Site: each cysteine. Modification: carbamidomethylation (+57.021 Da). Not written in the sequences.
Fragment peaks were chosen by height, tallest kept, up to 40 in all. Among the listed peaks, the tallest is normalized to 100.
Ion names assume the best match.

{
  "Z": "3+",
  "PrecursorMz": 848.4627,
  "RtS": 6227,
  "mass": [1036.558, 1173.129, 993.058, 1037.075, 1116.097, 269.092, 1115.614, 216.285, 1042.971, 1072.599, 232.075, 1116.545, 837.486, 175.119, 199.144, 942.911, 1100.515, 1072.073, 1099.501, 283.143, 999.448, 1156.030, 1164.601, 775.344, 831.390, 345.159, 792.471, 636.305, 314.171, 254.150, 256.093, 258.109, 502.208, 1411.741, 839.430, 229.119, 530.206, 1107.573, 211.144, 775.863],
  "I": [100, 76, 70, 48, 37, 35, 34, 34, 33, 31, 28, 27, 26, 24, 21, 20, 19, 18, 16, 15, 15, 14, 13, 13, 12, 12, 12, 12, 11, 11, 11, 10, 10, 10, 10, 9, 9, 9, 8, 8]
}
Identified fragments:
y1 +R	175.119
y13(2+)	837.486
y16(2+) +PVD	993.058
y17(2+) +S	1036.558
y19(2+) +SA	1115.614
y20(2+) +D	1173.129
b2 +VV	199.144
b3 +D	314.171
y20-NH3(2+)	1164.601
internal DL	229.119
Potential peptides:
1. VVDSASPVDLLLLELYLENERR | 90%
Theoretical neutral mass: 2542.3643 Da
Error: +0.8 ppm
Matched intensity: 41%
Bonds covered: 6 of 21
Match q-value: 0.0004
Protein match: Protein mono-ADP-ribosyltransferase PARP10 (Parp10, Q8CIE4)

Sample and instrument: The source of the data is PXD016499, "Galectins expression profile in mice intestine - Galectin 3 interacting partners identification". The sample was prepared from Mus musculus. Recorded for this sample: strain: C57BL/6; material: jejunum enterocytes. The digest was prepared with trypsin. Fragmentation was done with HCD.